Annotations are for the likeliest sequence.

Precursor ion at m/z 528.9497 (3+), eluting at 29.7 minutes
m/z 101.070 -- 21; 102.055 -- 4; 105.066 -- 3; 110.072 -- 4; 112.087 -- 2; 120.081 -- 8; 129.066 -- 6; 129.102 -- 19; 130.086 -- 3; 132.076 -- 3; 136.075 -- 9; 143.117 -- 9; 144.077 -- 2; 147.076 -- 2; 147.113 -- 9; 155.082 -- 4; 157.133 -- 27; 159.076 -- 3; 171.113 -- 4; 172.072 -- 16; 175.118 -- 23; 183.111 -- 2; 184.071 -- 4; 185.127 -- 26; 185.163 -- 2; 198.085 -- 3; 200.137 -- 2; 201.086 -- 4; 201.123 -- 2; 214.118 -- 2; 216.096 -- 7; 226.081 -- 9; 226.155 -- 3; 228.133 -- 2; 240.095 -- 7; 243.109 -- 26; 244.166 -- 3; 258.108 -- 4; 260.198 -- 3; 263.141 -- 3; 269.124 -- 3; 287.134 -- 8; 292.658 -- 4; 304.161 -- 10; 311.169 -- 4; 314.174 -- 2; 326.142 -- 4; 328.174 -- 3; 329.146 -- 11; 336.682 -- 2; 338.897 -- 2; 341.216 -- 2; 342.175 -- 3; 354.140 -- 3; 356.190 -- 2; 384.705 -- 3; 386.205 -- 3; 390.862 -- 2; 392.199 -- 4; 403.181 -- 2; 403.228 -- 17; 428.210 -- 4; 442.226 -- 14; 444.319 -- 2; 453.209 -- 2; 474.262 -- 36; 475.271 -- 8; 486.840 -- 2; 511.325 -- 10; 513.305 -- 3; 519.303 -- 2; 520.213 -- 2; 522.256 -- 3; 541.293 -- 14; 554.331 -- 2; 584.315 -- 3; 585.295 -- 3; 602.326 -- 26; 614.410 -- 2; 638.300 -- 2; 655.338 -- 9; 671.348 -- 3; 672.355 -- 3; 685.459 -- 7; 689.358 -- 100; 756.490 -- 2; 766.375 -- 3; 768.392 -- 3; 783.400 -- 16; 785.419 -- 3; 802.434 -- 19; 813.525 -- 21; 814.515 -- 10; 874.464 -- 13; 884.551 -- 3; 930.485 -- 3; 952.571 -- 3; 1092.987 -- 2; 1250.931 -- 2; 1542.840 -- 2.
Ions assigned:
- 175.118: y1 +R
- 304.161: y2 +E
- 403.228: y3 +V
- 474.262: y4 +A
- 602.326: y5 +Q
- 689.358: y6 +S
- 802.434: y7 +L
- 930.485: y8 +Q
- 185.127: b2 +IA
- 314.174: b3 +E
- 442.226: b4 +Q
- 541.293: b5 +V
- 655.338: b6 +N
- 783.400: b7 +Q
- 287.134: y2-NH3
- 386.205: y3-NH3
- 584.315: y5-H2O
- 585.295: y5-NH3
- 292.658: y5-H2O++
- 671.348: y6-H2O
- 785.419: y7-NH3
- 766.375: b7-NH3
- 157.133: a2
- 513.305: a5
- 143.117: int AV-CO
- 171.113: int AV
- 183.111: int LS-H2O
- 198.085: int SQ-H2O
- 200.137: int QV-CO
- 201.086: int AE
- 201.123: int LS
- 214.118: int VN
- 216.096: int SQ
- 228.133: int QV
- 240.095: int EQ-H2O
- 243.109: int NQ
- 258.108: int EQ
- 329.146: int AEQ
- 342.175: int QVN
- 356.190: int NQL
- 428.210: int AEQV
- 101.070: Q immonium
- 102.055: E immonium
- 112.087: R-NH3 immonium
Leading candidate: IAEQVNQLSQAVER - 99%
Modifications: none
Formula: C66H113N21O24
Calculated mass: 1583.8267 Da
Precursor error: +0.3 ppm
Cleavages seen: 12 of 13
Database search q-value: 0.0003
Source protein: Protein YxeE (yxeE, P54944)
Stretches of unproven order: I1-A2

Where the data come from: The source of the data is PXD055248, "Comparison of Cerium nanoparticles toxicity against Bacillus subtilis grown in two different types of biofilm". The analysed material came from Bacillus subtilis. The proteins were cleaved with trypsin. For these measurements the instrument was Q Exactive.